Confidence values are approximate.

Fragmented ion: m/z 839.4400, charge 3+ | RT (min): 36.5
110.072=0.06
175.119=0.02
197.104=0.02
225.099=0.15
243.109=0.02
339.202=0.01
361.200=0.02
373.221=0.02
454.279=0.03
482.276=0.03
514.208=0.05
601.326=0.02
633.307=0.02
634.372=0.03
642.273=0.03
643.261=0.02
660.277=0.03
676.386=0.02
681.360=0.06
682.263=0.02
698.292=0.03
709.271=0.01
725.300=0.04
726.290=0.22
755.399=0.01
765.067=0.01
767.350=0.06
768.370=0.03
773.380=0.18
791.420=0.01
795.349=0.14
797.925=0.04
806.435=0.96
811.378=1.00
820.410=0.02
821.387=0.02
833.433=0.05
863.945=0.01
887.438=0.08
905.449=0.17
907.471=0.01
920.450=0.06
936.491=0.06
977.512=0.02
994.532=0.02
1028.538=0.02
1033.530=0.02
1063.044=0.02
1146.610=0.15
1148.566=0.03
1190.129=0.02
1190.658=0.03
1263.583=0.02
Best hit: HSPIQNLDPPLRPDSGSAPPPAPR
Confidence: fairly high, 90%
Alternatives: none close
Modified residues: none | Cleavages seen: 9 of 23 | Residues the ladder does not order: P3-Q5, N6-L7, P9-R12, P13-D14, S15-A18, P19-P23
Peak annotations: y(1) at 175.119, y(6) at 634.372, y(10) at 936.491, y(12) at 1148.566, y(16)(2+) at 806.435, y(17)(2+) at 863.945, y(19)(2+) at 977.512, y(22)(2+) at 1146.610, y(23)(2+) at 1190.129, b(2) at 225.099, b(8) at 905.449, y(16)-NH3(2+) at 797.925, b(8)-H2O at 887.438, a(2) at 197.104, parent-H2O(3+) at 833.433, int. QN at 243.109, int. PIQ at 339.202, int. LRPD at 482.276, int. PIQNLD at 681.360, imm. H at 110.072

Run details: The sample was obtained from Homo sapiens. Proteolytic enzyme: trypsin. Fragmentation = HCD.